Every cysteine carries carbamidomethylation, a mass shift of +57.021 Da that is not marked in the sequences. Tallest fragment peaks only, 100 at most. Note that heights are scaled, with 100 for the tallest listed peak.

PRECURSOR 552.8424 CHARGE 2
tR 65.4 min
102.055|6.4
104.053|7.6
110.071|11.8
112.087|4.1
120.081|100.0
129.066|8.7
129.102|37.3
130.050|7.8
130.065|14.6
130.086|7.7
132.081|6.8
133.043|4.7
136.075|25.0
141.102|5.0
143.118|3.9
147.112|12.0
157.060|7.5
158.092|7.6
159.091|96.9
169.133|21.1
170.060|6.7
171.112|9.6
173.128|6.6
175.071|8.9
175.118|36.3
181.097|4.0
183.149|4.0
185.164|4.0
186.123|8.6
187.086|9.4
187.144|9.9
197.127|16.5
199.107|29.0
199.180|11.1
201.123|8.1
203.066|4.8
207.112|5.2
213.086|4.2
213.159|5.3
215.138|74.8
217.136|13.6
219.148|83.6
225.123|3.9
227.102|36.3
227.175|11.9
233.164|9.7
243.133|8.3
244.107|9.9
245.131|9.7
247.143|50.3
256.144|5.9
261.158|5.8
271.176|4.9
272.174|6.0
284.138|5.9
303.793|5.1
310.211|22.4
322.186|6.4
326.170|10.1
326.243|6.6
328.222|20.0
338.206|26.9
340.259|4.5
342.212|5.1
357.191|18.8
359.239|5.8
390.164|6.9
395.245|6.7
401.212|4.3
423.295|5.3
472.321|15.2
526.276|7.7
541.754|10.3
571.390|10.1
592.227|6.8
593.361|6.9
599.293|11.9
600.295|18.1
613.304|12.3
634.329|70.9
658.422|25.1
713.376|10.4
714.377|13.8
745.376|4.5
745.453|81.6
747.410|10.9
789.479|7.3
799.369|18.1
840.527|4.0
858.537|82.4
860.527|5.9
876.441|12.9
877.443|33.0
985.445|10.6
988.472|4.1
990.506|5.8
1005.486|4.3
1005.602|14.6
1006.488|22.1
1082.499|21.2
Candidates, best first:
- VFLSSVIALR | 99%
Modified residues: none; Monoisotopic mass: 1103.6703 Da; Backbone bonds with an ion: 8 of 9; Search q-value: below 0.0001; Precursor neutral mass: 1103.670 Da; Residues the ladder does not order: A8-L9
Peak annotations: 112.087 imm(R-17), 120.081 imm(F), 158.092 y1-17, 175.118 y1, 219.148 a2, 247.143 b2, 271.176 y2-17, 342.212 b3-18, 359.239 y3, 472.321 y4, 571.390 y5, 658.422 y6, 745.453 y7, 840.527 y8-18, 858.537 y8, 1005.602 y9

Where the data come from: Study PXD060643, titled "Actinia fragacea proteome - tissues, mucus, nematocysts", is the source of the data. Species sampled: Actinia fragacea. The sample: material: nematocysts; extract: SDT buffer protein extract, trypsin digest. Digestion was done with trypsin. The peptides were measured on Q Exactive HF.